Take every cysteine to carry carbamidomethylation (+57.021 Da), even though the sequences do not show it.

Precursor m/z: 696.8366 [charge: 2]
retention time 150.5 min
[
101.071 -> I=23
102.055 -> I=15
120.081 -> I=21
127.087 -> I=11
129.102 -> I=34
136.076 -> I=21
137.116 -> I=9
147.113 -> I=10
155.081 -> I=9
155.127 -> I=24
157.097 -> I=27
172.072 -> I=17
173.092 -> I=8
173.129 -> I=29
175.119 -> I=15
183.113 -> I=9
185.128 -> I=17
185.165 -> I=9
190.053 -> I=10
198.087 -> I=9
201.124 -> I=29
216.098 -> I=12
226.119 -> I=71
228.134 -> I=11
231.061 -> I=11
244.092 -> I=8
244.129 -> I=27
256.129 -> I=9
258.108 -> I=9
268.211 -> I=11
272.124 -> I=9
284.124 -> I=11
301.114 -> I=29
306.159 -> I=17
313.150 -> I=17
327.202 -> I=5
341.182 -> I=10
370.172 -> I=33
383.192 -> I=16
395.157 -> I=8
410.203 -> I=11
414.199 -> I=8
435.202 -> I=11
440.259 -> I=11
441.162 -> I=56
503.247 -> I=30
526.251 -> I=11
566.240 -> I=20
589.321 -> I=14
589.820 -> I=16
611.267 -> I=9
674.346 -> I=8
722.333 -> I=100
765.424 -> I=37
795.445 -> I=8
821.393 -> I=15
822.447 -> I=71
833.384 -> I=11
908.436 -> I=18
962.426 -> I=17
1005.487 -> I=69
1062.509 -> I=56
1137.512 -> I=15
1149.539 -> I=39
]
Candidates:
* (carb)-SISGPSVGVMEMR - firm
Modifications: carbamylation on the N-terminus
Monoisotopic mass: 1391.6537 Da
Precursor mass error: +3.5 ppm
Source protein: Nucleoporin NUP35 (NUP35, Q8NFH5)
Precursor neutral mass: 1391.659 Da
Residues whose order the peaks leave open: S1-I2, G8-V9
Fragment ions: 722.333 = y6, 226.119 = b2-H2O, 1005.487 = y9, 1062.509 = y10, 1149.539 = y11, 129.102 = internal-VG-CO, 370.172 = b4-H2O, 503.247 = y9++, 201.124 = internal-IS, 173.129 = internal-IS-CO, 157.097 = internal-VG, 244.129 = b2, 566.240 = y4, 908.436 = y8, 306.159 = y2, 313.150 = b3-H2O, 102.055 = immonium E, 821.393 = y7, 175.119 = y1, 435.202 = y3, 127.087 = internal-GP-CO, 341.182 = internal-GPSV, 183.113 = internal-IS-H2O, 155.081 = internal-GP

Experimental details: The sample is from Homo sapiens. SILAC-labelled rho0 and 143B.TK- cells mixed; proteome analysed unfractionated or pH-fractionated; peptides fractionated and TiO2-enriched for phosphopeptides; ubiquitin remnant enrichment; shotgun LC-MS/MS on Q Exactive. Conditions of this sample: material: cells; strain: 143B.TK- and its rho0 derivative (mixed); method: SILAC labelling, Q Exactive; silac mix: rho0 cells versus parental 143B.TK- cells. Proteins were proteolysed with trypsin. For these spectra the fragmentation method was HCD.